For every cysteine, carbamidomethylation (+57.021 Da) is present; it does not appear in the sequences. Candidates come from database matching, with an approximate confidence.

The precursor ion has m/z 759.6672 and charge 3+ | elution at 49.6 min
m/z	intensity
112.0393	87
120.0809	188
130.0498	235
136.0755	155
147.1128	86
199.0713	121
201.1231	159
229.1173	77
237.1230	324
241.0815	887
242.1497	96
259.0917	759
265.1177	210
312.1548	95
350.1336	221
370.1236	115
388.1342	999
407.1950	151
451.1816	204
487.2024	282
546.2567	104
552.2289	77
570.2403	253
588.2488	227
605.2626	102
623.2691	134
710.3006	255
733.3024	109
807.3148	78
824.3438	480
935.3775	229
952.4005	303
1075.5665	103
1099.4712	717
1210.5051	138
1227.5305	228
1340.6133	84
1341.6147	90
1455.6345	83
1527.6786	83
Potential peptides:
1. (+42.01)-SEEVTYADLQFQNSSEMEK - high
Formula: C96H145N23O39S; Calculated monoisotopic mass: 2275.9791 Da; Precursor mass error: +0.3 ppm; Explained intensity: 93%; Backbone bonds with an ion: 15 of 18; Protein match: C-type lectin domain family 12 member A (CLEC12A, Q5QGZ9); Protein positions: 2-20; Organism: Homo sapiens; Measured neutral mass: 2275.980 Da
Peak labels: y1 (147.11) | y3 (407.20) | y5 (623.27) | y6 (710.30) | y7 (824.34) | y8 (952.40) | y9 (1099.47) | y10 (1227.53) | y11 (1340.61) | y12 (1455.63) | b1 (130.05) | b2 (259.09) | b3 (388.13) | b4 (487.20) | b5 (588.25) | y5-H2O (605.26) | y7-NH3 (807.31) | y8-NH3 (935.38) | y10-NH3 (1210.51) | b2-H2O (241.08) | b3-H2O (370.12) | b5-H2O (570.24) | b6-H2O (733.30) | int VT (201.12) | int EV (229.12) | int TY-CO (237.12) | int LQ (242.15) | int TY (265.12) | int YAD (350.13) | int TYAD (451.18) | immonium F (120.08) | immonium Y (136.08) | y11 13C (1341.61)

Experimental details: Species: Homo sapiens. Protein cleavage by trypsin. These are HCD spectra.